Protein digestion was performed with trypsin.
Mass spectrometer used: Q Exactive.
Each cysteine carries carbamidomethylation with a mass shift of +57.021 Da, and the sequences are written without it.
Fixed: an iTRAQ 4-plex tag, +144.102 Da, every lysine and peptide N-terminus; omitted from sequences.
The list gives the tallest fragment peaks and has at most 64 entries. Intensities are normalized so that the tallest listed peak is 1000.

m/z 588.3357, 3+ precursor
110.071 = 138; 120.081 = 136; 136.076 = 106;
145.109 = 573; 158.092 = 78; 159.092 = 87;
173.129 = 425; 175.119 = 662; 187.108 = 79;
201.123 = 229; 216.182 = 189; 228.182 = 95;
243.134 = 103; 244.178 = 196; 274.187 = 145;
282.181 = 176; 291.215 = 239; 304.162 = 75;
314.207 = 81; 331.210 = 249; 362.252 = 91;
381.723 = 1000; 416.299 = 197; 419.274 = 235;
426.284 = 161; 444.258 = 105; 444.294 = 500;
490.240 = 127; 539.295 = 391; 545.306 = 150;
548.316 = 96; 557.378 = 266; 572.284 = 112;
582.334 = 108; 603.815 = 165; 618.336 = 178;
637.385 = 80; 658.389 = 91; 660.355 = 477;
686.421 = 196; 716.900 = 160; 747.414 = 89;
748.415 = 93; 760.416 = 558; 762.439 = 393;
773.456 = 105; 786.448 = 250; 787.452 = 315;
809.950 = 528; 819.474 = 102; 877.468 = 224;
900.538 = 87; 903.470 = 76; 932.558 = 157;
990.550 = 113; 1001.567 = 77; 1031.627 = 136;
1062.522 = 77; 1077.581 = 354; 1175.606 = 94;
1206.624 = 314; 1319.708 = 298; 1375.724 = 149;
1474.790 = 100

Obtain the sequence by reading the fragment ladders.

The uncharged mass of the precursor at m/z 588.3357 (3+) is 1761.985 Da.

Starting from water plus a proton (19.018), the y series reads from the C-terminus:
y1 175.119: +156.101 = R
y2 304.162: +129.043 = E
y3 490.240: +186.078 = W
y4 762.439: +272.199 = K(+144.10)
y5 877.468: +115.029 = D
y6 990.550: +113.082 = L/I
y7 1077.581: +87.031 = S
y8 1206.624: +129.043 = E
y9 1319.708: +113.084 = L/I
Mass difference, last y ion to MH+: 443.28 = a mass that would fit L/I + W, after taking off the terminal +144.10

For the b series, read from the N-terminus and start from a proton (1.007):
b1 244.178: +243.171 = V with the terminal +144.10
b2 331.210: +87.032 = S
b3 444.294: +113.084 = L/I
b4 557.378: +113.084 = L/I
b5 686.421: +129.043 = E
b6 773.456: +87.035 = S
b8 1001.567: +228.111 = a mass that would fit D + L/I, or E + V, or M + P

Match = VSILESLDKWER, mass (calc.) = 1761.987 Da. The mass differences alone cannot distinguish L from I.

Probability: 0.99
Marked peaks:
* 175.119 = y1
* 304.162 = y2
* 490.240 = y3
* 762.439 = y4
* 381.723 = y4 2+
* 877.468 = y5
* 990.550 = y6
* 1077.581 = y7
* 539.295 = y7 2+
* 1206.624 = y8
* 603.815 = y8 2+
* 1319.708 = y9
* 660.355 = y9 2+
* 716.900 = y10 2+
* 760.416 = y11 2+
* 244.178 = b1
* 331.210 = b2
* 444.294 = b3
* 557.378 = b4
* 686.421 = b5
* 773.456 = b6
* 1001.567 = b8
* 637.385 = b9 2+
* 158.092 = y1-NH3
* 426.284 = b3-H2O
* 216.182 = a1
* 416.299 = a3
* 582.334 = p-H2O 3+
* 173.129 = int. SI-CO
* 201.123 = int. SI
* 243.134 = int. LE
* 314.207 = int. SIL
* 159.092 = Imm-W
* 145.109 = tag ion